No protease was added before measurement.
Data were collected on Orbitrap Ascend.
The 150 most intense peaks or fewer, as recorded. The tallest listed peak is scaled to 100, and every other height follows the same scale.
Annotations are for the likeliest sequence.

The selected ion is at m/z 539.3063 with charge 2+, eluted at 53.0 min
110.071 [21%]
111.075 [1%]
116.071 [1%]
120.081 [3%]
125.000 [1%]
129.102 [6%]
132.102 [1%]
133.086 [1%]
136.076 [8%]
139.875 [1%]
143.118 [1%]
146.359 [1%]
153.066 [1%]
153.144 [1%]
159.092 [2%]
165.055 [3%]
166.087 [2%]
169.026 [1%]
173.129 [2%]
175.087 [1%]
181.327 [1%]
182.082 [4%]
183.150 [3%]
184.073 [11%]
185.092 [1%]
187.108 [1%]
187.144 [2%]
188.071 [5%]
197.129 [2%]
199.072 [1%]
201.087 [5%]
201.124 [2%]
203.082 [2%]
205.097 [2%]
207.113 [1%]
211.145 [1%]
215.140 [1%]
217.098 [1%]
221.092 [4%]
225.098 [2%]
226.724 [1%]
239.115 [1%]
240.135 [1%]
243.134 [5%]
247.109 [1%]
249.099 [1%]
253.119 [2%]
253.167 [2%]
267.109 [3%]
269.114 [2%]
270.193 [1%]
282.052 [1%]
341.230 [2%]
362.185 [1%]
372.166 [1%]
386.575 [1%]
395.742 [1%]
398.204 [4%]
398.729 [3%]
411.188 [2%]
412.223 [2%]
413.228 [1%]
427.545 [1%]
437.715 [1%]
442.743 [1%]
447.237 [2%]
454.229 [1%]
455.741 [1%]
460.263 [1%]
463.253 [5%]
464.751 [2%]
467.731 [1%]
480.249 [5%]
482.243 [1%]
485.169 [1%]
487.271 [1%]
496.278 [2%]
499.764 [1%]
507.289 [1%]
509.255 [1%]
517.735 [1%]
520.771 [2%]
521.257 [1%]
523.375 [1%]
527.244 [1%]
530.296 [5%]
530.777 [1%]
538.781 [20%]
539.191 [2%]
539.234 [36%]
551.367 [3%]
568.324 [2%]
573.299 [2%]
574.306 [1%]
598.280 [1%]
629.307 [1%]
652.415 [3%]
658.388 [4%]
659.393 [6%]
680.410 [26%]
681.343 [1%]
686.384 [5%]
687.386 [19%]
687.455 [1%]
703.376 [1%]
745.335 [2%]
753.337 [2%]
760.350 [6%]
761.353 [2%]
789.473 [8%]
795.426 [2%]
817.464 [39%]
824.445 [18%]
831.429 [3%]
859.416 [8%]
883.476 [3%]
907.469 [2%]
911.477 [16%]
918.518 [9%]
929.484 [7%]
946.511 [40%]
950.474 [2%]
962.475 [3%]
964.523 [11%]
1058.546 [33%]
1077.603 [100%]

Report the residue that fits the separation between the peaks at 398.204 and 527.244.
Between the peaks lies a gap of 129.040, matching glutamate (E), for which the residue mass is 129.043.

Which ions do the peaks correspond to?
- y1 +L, 132.102
- y3 +HE, 398.204
- y4 +E, 527.244
- y8, 964.523
- b2 +LR, 270.193
- b3 +A, 341.230
- b5 +PL, 551.367
- b6 +E, 680.410
- b7 +H, 817.464
- b8 +E, 946.511
- y2-H2O, 243.134
- b2-NH3, 253.167
- b8-NH3, 929.484
- b8-H2O++, 464.751
- a5, 523.375
- a6, 652.415
- a7, 789.473
- a8, 918.518
- parent, 1077.603
- H immonium, 110.071
- H immonium isotope, 111.075

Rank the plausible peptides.
LRAPLEHEL
Estimated confidence: almost certain